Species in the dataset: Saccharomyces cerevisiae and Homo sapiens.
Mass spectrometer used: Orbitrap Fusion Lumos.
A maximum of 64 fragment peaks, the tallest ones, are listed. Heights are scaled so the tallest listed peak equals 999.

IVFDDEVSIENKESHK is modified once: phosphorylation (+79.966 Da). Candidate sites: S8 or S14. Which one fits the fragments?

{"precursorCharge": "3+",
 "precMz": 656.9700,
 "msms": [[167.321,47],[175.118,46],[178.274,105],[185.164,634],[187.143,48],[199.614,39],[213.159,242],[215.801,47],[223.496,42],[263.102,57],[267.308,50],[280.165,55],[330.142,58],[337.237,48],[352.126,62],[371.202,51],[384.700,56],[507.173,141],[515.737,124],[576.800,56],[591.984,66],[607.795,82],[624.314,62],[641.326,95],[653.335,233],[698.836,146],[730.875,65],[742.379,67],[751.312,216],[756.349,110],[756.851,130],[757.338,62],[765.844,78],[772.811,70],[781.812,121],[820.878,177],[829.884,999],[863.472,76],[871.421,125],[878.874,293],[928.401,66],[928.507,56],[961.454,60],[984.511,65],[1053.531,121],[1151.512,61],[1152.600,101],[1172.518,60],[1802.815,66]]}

The modified residue is S8: IVFDDEVS[Phospho]IENKESHK. Ion(s) y6 at 742.379, y7 at 871.421 and y8 at 984.511: match for S8, no match for S14.

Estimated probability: 0.99
Fragment ions: 371.202 y3 | 742.379 y6 | 871.421 y7 | 984.511 y8 | 1151.512 y9 | 878.874 y14²⁺ | 928.401 y15²⁺ | 213.159 b2 | 1053.531 y9-H3PO4 | 1152.600 y10-H3PO4 | 576.800 y10-H3PO4²⁺ | 641.326 y11-H3PO4²⁺ | 698.836 y12-H3PO4²⁺ | 756.349 y13-H3PO4²⁺ | 829.884 y14-H3PO4²⁺ | 185.164 a2 | 624.314 precursor-H3PO4³⁺ | 263.102 internal-FD | 507.173 internal-FDDE | 756.851 y13-H3PO4²⁺ M+1